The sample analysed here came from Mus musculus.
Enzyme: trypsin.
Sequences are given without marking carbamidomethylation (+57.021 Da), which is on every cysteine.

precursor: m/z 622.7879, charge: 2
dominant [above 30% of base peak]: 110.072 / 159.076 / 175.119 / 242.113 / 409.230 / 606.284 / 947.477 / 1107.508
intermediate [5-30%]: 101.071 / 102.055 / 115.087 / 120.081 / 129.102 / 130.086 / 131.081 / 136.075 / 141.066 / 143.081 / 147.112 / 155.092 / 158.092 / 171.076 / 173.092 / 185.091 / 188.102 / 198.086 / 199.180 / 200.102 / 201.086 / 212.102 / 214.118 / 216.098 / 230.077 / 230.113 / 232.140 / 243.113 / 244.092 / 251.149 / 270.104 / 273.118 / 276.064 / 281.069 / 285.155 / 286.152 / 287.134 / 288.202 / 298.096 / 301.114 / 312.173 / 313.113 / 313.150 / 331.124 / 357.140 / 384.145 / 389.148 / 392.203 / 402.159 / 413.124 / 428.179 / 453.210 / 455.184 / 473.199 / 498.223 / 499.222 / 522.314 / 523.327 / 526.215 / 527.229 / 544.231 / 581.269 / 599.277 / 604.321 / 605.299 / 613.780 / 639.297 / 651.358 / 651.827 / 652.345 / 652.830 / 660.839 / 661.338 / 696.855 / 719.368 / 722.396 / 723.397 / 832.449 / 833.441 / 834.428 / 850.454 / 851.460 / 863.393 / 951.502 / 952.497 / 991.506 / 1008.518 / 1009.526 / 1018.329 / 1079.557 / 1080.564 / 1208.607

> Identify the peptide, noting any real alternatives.
HCDLLGSTGER
Probability: 0.99
Alternative assignments: n/a

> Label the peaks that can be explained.
102.055 [imm E], 110.072 [imm H], 158.092 [y1-NH3], 175.119 [y1], 270.104 [a2], 286.152 [y2-H2O], 287.134 [y2-NH3], 298.096 [b2], 389.148 [internal CDL], 413.124 [b3], 606.284 [y6], 613.780 [prec-H2O²⁺], 639.297 [b5], 719.368 [y7], 832.449 [y8], 947.477 [y9], 1107.508 [y10]

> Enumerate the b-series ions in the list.
b2, b3 and b5.

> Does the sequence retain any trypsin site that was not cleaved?
Zero.

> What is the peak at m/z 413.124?
The signal at m/z 413.124 corresponds to b3, namely the first 3 residues (HCD), charge 1+.